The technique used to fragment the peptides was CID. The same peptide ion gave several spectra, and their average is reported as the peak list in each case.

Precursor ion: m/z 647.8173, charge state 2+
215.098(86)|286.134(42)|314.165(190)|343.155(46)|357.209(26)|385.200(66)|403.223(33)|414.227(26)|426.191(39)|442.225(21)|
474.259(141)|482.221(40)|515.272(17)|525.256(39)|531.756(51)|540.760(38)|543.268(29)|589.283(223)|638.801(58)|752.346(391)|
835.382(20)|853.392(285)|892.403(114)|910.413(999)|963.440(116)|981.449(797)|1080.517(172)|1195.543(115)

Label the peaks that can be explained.
215.10 → b2
286.13 → int. DVA
314.17 → b3
343.16 → int. DVAG
357.21 → a4
385.20 → b4
403.22 → y3
414.23 → a5
442.23 → b5
474.26 → y4
482.22 → y9-H2O^2
515.27 → a6
525.26 → b6-H2O
531.76 → y10-H2O^2
540.76 → y10^2
543.27 → b6
589.28 → y5
638.80 → precursor-H2O^2
752.35 → y6
835.38 → y7-H2O
853.39 → y7
910.41 → y8
963.44 → y9-H2O
981.45 → y9
1080.52 → y10
1195.54 → y11

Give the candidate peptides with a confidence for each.
1) VDVAGTYDALDR, probability 99%

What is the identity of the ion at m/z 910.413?
Ion: y8. m/z: 910.413. Corresponds to the last 8 residues (GTYDALDR), charge 1+.

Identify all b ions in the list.
b2, b3, b4, b5 and b6.

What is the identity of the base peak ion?
The ion observed at m/z 910.413 is y8. It represents the last 8 residues (GTYDALDR), charge 1+.